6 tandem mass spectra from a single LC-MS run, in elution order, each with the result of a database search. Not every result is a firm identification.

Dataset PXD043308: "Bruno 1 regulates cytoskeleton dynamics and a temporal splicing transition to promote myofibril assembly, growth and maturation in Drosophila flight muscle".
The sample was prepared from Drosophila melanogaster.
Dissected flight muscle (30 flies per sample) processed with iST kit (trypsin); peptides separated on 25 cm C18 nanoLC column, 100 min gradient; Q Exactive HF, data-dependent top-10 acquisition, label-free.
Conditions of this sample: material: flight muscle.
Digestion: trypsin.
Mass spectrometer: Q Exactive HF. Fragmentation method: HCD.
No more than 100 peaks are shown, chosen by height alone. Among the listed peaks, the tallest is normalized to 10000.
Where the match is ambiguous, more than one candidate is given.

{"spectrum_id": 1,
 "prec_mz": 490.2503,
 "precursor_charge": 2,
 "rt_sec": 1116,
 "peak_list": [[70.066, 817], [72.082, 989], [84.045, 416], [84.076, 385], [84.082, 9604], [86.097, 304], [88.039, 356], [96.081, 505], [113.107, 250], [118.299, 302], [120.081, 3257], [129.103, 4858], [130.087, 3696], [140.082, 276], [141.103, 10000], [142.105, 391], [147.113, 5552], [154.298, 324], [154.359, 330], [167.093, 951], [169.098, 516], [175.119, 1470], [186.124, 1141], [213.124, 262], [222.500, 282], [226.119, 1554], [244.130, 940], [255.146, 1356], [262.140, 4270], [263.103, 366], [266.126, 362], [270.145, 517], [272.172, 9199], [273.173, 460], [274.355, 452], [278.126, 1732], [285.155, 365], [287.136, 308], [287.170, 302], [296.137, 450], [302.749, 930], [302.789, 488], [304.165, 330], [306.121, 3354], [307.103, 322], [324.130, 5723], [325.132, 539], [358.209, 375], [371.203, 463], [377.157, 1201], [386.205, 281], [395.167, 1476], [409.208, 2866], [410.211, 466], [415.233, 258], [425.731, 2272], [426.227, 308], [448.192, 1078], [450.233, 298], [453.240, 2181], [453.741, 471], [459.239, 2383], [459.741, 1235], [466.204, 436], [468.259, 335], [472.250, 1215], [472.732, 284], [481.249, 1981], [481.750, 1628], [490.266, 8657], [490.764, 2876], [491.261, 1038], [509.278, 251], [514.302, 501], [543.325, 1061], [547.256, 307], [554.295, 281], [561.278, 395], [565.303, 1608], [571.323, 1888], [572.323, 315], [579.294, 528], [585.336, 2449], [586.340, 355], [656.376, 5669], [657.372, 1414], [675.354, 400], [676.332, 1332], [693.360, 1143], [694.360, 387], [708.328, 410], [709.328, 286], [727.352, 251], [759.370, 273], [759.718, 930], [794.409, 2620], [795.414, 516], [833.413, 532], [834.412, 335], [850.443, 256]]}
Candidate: EH[Carbamidomethyl]AALEPR [75%] / another sequence or form [25%]
Peaks accounted for: 272.172 [y2] | 324.130 [b2] | 656.376 [y6] | 306.121 [b2-18] | 585.336 [y5] | 425.731 [y7^2] | 481.249 [precursor-18^2] | 481.750 [precursor-18^2 13C] | 395.167 [b3] | 175.119 [y1] | 255.146 [y2-17] | 377.157 [b3-18] | 448.192 [b4-18] | 70.066 [Imm-P] | 325.132 [b2 13C] | 579.294 [b5] | 514.302 [y4] | 273.173 [y2 13C] | 296.137 [a2] | 466.204 [b4] | 84.045 [Imm-E-18] | 708.328 [b6] | 561.278 [b5-18] | 586.340 [y5 13C] | 86.097 [Imm-L/I] | 709.328 [b6 13C]

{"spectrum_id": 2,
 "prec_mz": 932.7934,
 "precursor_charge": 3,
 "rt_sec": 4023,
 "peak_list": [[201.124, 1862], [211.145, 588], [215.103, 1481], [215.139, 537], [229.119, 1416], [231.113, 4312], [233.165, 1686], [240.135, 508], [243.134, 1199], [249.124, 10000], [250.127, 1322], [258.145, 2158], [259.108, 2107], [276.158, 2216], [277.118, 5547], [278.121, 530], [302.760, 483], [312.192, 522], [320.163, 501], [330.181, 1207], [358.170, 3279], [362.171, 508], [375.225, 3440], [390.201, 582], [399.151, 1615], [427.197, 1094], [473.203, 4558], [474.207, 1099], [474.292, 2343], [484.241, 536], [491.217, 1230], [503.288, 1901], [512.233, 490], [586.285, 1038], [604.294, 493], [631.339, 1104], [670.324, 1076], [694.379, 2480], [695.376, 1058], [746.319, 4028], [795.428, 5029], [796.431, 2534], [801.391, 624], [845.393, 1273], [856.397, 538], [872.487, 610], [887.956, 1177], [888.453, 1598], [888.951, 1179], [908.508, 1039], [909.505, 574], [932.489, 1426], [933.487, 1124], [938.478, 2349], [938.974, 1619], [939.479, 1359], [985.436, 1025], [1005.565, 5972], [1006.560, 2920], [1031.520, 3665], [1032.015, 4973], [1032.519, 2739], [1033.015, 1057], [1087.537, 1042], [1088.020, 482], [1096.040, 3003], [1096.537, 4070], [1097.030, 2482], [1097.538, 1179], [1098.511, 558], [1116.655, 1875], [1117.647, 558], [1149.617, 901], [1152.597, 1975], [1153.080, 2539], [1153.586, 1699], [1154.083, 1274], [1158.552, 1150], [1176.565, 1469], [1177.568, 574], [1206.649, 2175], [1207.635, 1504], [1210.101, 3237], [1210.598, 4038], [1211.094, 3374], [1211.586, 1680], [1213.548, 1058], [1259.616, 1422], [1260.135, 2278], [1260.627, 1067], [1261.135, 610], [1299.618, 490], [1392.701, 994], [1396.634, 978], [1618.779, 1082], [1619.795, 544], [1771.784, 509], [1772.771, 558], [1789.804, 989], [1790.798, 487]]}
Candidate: EFVDLEWTRPEADGGSPITGYVVEK at M+2 [99%]
Mods: none; Theoretical neutral mass: 2793.3497 Da; Intensity explained: 78%
Peaks accounted for: 249.124 [a2] | 1005.565 [y9] | 277.118 [b2] | 795.428 [y7] | 1032.015 [y19^2 13C] | 473.203 [b4-18] | 1096.537 [y20^2 13C] | 1210.598 [y22^2 13C] | 1031.520 [y19^2] | 375.225 [y3] | 1211.094 [y22^2 13C2] | 358.170 [b3-18] | 1210.101 [y22^2] | 1096.040 [y20^2] | 1006.560 [y9 13C] | 1032.519 [y19^2 13C2] | 796.431 [y7 13C] | 1097.030 [y20^2 13C2] | 694.379 [y6] | 938.478 [y18^2] | 474.292 [y4] | 1260.135 [b23^2] | 276.158 [y2] | 1206.649 [y12] | 258.145 [y2-18] | 259.108 [b2-18] | 1152.597 [y21^2] | 503.288 [y9^2] | 201.124 [internal DL-28] | 1211.586 [y22^2 13C3] | 938.974 [y18^2 13C] | 888.453 [y17^2 13C] | 215.103 [internal VD] | 1176.565 [b9] | 1259.616 [y23^2] | 229.119 [internal DL] | 939.479 [y18^2 13C2] | 250.127 [a2 13C] | 491.217 [b4] | 243.134 [internal LE] | 1097.538 [y20^2 13C3] | 888.951 [y17^2 13C2] | 887.956 [y17^2] | 1158.552 [b9-18] | 474.207 [b4-18 13C] | 1618.779 [y16] | 1260.627 [b23^2 13C] | 695.376 [y6 13C] | 1033.015 [y19^2 13C3] | 1087.537 [y20-17^2] | 908.508 [y8] | 586.285 [b5-18] | 1392.701 [y14] | 1789.804 [b16] | 1149.617 [y11] | 801.391 [y16-17^2] | 1261.135 [b23^2 13C2] | 211.145 [internal PI] | 1177.568 [b9 13C] | 909.505 [y8 13C] | 1619.795 [y16 13C] | 215.139 [internal IT] | 278.121 [b2 13C] | 312.192 [internal PIT] | 1771.784 [b16-18] | 362.171 [internal FVD] | 320.163 [internal GYV] | 604.294 [b5] | 1790.798 [b16 13C]

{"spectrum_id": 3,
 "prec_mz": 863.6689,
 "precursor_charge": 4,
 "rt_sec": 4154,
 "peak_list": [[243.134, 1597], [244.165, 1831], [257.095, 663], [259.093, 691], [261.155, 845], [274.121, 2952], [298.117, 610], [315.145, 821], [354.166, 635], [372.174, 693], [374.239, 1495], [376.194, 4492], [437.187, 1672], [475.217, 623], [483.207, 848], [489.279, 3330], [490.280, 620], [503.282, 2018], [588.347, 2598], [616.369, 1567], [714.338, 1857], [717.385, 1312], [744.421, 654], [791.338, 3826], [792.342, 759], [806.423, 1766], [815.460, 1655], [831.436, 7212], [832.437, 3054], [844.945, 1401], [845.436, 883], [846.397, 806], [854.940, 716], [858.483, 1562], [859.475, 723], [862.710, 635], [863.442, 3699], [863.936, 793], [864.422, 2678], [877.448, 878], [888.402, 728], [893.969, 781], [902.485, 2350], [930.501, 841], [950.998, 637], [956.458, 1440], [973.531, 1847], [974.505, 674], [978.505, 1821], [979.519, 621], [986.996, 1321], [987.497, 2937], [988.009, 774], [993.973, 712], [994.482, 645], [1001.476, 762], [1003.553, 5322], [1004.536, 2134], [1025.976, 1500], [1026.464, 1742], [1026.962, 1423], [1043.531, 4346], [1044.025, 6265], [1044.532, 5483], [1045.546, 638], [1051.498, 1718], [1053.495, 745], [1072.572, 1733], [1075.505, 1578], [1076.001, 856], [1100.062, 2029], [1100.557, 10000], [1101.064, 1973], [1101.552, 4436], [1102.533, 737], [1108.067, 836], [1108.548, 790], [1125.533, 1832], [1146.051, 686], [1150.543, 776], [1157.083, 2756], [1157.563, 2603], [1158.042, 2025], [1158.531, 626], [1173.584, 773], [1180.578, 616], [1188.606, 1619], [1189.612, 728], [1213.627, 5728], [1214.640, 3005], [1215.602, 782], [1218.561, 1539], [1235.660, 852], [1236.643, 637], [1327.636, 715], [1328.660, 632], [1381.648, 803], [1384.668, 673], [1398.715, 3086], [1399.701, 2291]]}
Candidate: LYDDHFPLVIWQTGSGTQSNM[Oxidation]NVNEVISNR at M+1 [85%] / another sequence or form [15%]
Mods: oxidation on M21; Theoretical neutral mass: 3449.6310 Da; Intensity explained: 33%
Peaks accounted for: 1100.557 [b9] | 831.436 [y7] | 1213.627 [b10] | 376.194 [y3] | 1101.552 [b9 13C] | 791.338 [b6] | 489.279 [y4] | 832.437 [y7 13C] | 1214.640 [b10 13C] | 588.347 [y5] | 1399.701 [b11] | 1026.464 [y19^2] | 1026.962 [y19^2 13C] | 717.385 [y6] | 930.501 [y8] | 1001.476 [b8] | 792.342 [b6 13C] | 888.402 [b7] | 994.482 [y19-64^2] | 1328.660 [y12-64] | 490.280 [y4 13C]

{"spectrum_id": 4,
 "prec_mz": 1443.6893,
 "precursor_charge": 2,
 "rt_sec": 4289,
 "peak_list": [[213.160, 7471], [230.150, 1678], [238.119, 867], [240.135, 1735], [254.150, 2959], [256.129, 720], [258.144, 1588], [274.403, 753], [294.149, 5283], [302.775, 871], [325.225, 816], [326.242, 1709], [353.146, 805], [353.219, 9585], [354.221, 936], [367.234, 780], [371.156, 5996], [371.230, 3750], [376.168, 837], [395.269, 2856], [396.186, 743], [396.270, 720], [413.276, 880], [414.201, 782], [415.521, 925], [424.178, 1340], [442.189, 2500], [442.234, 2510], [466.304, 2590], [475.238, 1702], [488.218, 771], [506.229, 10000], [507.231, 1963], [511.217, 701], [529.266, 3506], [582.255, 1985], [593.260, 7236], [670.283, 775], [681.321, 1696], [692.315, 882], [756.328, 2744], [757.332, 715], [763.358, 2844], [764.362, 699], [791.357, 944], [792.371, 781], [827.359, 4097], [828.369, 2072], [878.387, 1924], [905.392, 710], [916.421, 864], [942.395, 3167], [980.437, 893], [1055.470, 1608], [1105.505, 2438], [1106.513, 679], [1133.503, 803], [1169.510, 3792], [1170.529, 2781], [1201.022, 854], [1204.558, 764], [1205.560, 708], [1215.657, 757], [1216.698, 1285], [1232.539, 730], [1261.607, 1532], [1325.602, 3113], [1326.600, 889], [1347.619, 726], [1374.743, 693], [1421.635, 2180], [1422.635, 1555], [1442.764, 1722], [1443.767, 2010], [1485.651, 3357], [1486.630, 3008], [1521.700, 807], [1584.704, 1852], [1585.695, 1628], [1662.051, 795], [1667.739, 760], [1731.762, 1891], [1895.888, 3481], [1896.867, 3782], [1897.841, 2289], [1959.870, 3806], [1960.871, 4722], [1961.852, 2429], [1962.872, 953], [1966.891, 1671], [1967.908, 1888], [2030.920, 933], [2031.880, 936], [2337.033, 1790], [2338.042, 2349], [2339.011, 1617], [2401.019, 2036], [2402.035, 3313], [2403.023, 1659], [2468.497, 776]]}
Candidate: VIISAPSADAPMFVC[Carbamidomethyl]GVNLDAYSPDM[Oxidation]K at M+2 [99%]
Mods: carbamidomethylation on C15 and oxidation on M26; Theoretical neutral mass: 2883.3493 Da; Intensity explained: 54%
Peaks accounted for: 506.229 [y4] | 213.160 [b2] | 593.260 [y5] | 371.156 [internal PSAD] | 294.149 [y2] | 1960.871 [y17 13C] | 827.359 [y7] | 1959.870 [y17] | 1169.510 [y10] | 529.266 [y5-64] | 1485.651 [y13] | 942.395 [y8] | 1325.602 [y12] | 395.269 [b4-18] | 763.358 [y7-64] | 756.328 [y6] | 466.304 [b5-18] | 1421.635 [y13-64] | 828.369 [y7 13C] | 507.231 [y4 13C] | 878.387 [y8-64] | 1731.762 [y15] | 1584.704 [y14] | 326.242 [b3] | 475.238 [internal PMFV] | 230.150 [y2-64] | 1585.695 [y14 13C] | 1055.470 [y9] | 1422.635 [y13-64 13C] | 1261.607 [y12-64] | 2030.920 [y18] | 980.437 [y17^2] | 1326.600 [y12 13C] | 413.276 [b4] | 238.119 [internal SAP-18] | 1201.022 [y22^2] | 376.168 [internal PMF] | 414.201 [internal NLDA] | 488.218 [y4-18] | 256.129 [internal SAP] | 396.270 [b4-18 13C] | 757.332 [y6 13C] | 764.362 [y7-64 13C]

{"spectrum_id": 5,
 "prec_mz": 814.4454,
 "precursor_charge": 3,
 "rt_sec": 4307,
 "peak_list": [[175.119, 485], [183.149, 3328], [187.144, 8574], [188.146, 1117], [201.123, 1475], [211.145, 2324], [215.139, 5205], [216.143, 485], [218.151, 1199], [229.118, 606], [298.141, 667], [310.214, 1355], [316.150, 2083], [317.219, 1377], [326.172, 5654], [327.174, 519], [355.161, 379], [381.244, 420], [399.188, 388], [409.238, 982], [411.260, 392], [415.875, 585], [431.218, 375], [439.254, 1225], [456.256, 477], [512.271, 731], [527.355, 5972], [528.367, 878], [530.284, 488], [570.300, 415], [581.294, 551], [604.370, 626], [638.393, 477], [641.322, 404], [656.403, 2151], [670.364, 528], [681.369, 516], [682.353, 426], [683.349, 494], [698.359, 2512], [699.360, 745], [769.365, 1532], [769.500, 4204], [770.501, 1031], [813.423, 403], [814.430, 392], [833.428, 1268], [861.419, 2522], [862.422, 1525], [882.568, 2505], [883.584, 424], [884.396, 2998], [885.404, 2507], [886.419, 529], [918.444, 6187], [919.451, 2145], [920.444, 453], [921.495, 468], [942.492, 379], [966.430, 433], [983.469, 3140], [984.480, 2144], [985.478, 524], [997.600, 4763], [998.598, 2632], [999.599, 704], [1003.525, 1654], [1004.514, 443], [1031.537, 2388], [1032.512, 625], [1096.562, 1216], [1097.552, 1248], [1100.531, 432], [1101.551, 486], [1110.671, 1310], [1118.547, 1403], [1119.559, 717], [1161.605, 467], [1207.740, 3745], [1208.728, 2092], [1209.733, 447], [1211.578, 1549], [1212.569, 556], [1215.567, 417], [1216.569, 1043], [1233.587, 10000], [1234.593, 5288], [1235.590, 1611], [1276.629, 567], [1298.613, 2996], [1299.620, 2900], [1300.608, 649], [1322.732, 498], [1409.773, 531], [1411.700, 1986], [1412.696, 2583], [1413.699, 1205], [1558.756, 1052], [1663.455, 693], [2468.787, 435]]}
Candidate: VRAENQYGLSDPLDIIEPIVAK at M+1 [99%]
Mods: none; Theoretical neutral mass: 2439.3009 Da; Intensity explained: 57%
Peaks accounted for: 1233.587 [b11] | 918.444 [b8] | 527.355 [y5] | 326.172 [internal DPL] | 1234.593 [b11 13C] | 997.600 [y9] | 1207.740 [y11] | 183.149 [internal PL-28] | 998.598 [y9 13C] | 861.419 [b7] | 698.359 [b6] | 882.568 [y8] | 1031.537 [b9] | 211.145 [internal PL] | 656.403 [y6] | 919.451 [b8 13C] | 316.150 [internal LSD] | 1235.590 [b11 13C2] | 862.422 [b7 13C] | 201.123 [y2-17] | 1118.547 [b10] | 317.219 [y3] | 310.214 [internal PIV] | 1110.671 [y10] | 833.428 [a7] | 439.254 [internal PLDI] | 218.151 [y2] | 1558.756 [b14] | 1216.569 [b11-17] | 699.360 [b6 13C] | 1119.559 [b10 13C] | 999.599 [y9 13C2] | 298.141 [internal LSD-18] | 604.370 [y11^2] | 229.118 [internal LD] | 1409.773 [y13] | 670.364 [a6] | 327.174 [internal DPL 13C] | 1101.551 [b10-17] | 456.256 [b4] | 638.393 [y6-18] | 1100.531 [b10-18] | 1215.567 [b11-18] | 570.300 [b5] | 431.218 [b7^2]

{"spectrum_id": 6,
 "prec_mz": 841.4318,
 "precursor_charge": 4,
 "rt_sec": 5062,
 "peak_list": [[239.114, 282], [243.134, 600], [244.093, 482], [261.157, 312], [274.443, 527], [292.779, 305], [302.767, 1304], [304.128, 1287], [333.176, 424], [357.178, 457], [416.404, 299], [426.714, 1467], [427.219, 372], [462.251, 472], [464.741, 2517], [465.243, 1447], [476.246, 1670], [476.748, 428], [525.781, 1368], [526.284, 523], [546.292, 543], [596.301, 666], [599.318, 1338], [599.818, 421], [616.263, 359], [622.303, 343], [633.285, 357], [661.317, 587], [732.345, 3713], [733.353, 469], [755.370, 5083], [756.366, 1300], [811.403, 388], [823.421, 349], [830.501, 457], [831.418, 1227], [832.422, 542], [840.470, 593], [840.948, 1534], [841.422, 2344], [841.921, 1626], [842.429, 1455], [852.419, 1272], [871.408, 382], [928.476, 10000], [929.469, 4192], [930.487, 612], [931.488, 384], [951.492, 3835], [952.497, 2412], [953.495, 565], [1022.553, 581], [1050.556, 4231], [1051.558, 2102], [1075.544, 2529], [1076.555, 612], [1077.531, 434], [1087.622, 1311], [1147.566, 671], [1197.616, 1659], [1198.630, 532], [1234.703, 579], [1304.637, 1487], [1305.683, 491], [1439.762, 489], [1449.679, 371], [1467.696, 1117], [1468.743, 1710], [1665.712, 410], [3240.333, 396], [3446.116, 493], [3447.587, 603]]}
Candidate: SAIRDPDPVVFLENELVYGTAFPVADNVADK at M+1 [95%]
Mods: none; Theoretical neutral mass: 3360.6878 Da; Intensity explained: 68%
Peaks accounted for: 928.476 [y9] | 755.370 [b7] | 1050.556 [b10] | 951.492 [b9] | 732.345 [y7] | 1075.544 [y10] | 464.741 [y9^2] | 952.497 [b9 13C] | 1051.558 [b10 13C] | 476.246 [b9^2] | 1197.616 [b11] | 1304.637 [y13] | 426.714 [b8^2] | 465.243 [y9^2 13C] | 525.781 [b10^2] | 599.318 [b11^2] | 852.419 [b8] | 831.418 [y8] | 1467.696 [y14] | 1147.566 [y21-18^2] | 596.301 [internal PVADNV] | 1076.555 [y10 13C] | 243.134 [internal LE] | 661.317 [y6] | 953.495 [b9 13C2] | 546.292 [y5] | 832.422 [y8 13C] | 1198.630 [b11 13C] | 526.284 [b10^2 13C] | 1439.762 [b13] | 244.093 [internal EN] | 733.353 [y7 13C] | 357.178 [internal LEN] | 476.748 [b9^2 13C] | 333.176 [y3] | 599.818 [b11^2 13C] | 427.219 [b8^2 13C] | 1449.679 [y14-18]